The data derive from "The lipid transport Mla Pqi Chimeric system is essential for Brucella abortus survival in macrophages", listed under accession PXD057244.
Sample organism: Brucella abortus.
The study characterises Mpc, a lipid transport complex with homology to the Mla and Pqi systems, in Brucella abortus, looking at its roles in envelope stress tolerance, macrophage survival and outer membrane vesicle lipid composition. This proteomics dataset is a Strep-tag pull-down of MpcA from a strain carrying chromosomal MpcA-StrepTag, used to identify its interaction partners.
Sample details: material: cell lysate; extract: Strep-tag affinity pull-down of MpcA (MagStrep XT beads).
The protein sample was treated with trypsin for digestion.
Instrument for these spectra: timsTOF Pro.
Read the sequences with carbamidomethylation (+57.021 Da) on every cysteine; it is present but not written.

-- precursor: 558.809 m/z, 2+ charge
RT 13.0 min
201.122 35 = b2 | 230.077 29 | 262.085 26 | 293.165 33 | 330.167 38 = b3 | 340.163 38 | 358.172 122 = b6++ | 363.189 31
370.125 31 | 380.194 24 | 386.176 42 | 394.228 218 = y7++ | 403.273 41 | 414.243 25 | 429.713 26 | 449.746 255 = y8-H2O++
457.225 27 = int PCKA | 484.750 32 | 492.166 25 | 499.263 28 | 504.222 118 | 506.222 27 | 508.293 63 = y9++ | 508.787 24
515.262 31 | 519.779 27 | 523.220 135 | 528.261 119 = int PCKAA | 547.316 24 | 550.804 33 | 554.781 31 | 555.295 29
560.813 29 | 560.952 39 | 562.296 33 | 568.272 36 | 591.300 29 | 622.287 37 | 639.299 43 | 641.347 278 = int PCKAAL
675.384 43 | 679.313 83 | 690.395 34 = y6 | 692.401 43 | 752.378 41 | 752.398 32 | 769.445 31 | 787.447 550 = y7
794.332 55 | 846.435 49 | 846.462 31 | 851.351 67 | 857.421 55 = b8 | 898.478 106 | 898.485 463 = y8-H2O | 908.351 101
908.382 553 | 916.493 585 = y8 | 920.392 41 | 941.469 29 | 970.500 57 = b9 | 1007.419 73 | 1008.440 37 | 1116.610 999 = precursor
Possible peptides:
  TVEPCKAALK - near certain
Mods: only the fixed ones
Elemental formula: C48H85N13O15S
Calculated mass: 1115.6009 Da
Backbone bonds with an ion: 7 of 9
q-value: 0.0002
From protein: Chaperone protein DnaK (dnaK, Q57AD7)
Position in protein: 311-320
Neutral mass: 1115.603 Da